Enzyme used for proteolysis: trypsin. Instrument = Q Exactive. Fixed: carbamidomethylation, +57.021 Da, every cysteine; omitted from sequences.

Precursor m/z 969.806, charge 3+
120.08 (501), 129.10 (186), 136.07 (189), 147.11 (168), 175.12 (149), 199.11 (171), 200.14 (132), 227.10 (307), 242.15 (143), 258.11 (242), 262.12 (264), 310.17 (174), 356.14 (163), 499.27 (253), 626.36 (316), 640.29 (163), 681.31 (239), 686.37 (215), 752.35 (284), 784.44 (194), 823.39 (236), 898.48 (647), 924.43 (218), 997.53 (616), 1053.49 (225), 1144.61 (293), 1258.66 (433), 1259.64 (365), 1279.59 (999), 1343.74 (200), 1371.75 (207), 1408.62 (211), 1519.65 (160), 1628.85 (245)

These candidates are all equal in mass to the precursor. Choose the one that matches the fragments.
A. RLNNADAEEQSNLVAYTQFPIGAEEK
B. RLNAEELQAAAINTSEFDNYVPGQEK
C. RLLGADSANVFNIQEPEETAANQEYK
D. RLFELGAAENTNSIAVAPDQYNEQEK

RLLGADSANVFNIQEPEETAANQEYK, candidate C. Totals of matched b and y ions: 1 for A, 1 for B, 20 for C and 1 for D.

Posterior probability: 0.99
Marked peaks: 147.11: y1; 310.17: y2; 681.31: y5; 752.35: y6; 823.39: y7; 924.43: y8; 1053.49: y9; 1279.59: y11; 640.29: y11²⁺; 1408.62: y12; 626.36: b6; 784.44: b8; 898.48: b9; 997.53: b10; 499.27: b10²⁺; 1144.61: b11; 1258.66: b12; 1371.75: b13; 686.37: b13²⁺; 1628.85: b15; 129.10: y1-H2O; 1519.65: y13-NH3; 1343.74: a13; 199.11: internal EP-CO; 227.10: internal EP; 242.15: internal IQ; 258.11: internal QE; 262.12: internal FN; 356.14: internal EPE; 120.08: immonium F; 136.07: immonium Y